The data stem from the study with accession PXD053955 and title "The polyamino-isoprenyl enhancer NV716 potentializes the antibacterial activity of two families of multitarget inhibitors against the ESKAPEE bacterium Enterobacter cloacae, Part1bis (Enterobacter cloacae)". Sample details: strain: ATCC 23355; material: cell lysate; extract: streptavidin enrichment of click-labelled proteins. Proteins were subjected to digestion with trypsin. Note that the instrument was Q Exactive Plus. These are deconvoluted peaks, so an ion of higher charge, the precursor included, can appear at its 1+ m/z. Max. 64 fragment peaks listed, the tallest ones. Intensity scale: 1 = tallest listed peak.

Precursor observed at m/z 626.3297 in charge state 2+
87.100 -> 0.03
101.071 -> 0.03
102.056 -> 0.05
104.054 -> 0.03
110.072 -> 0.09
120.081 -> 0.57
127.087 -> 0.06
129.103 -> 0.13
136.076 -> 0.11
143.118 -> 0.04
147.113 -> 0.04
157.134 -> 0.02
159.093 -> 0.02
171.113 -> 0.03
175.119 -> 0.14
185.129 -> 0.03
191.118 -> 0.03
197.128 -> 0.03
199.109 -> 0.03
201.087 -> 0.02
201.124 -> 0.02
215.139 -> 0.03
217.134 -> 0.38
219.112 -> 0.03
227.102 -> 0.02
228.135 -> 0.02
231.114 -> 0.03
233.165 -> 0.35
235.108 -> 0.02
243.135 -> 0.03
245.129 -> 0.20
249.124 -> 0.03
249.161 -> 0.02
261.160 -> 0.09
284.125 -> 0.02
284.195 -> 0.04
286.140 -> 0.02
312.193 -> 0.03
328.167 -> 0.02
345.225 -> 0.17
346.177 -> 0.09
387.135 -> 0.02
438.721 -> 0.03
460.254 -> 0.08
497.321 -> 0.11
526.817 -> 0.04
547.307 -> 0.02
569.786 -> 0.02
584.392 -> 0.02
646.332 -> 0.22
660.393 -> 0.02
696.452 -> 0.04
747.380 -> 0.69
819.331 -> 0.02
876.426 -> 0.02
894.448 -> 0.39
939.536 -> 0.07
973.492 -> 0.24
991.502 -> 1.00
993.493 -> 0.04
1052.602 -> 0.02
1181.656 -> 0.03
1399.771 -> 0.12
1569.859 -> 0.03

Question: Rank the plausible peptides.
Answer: LFPFTWDAVR
Match confidence: very strong

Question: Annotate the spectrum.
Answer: 175.119 = y1; 345.225 = y3; 460.254 = y4; 646.332 = y5; 747.380 = y6; 894.448 = y7; 991.502 = y8; 569.786 = y9(2+); 261.160 = b2; 438.721 = y7-H2O(2+); 973.492 = y8-H2O; 233.165 = a2; 143.118 = int. AV-CO; 171.113 = int. AV; 217.134 = int. FP-CO; 231.114 = int. FT-H2O; 245.129 = int. FP; 249.124 = int. FT; 286.140 = int. DAV; 328.167 = int. PFT-H2O; 346.177 = int. PFT; 120.081 = imm F; 159.093 = imm W

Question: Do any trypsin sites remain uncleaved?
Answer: Zero missed sites.

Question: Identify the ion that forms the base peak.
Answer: Ion: y8. m/z: 991.502. Corresponds to the last 8 residues (PFTWDAVR), charge 1+.

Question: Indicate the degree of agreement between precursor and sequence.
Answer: Since the calculated m/z is 626.3297, the error works out to 0.0 ppm.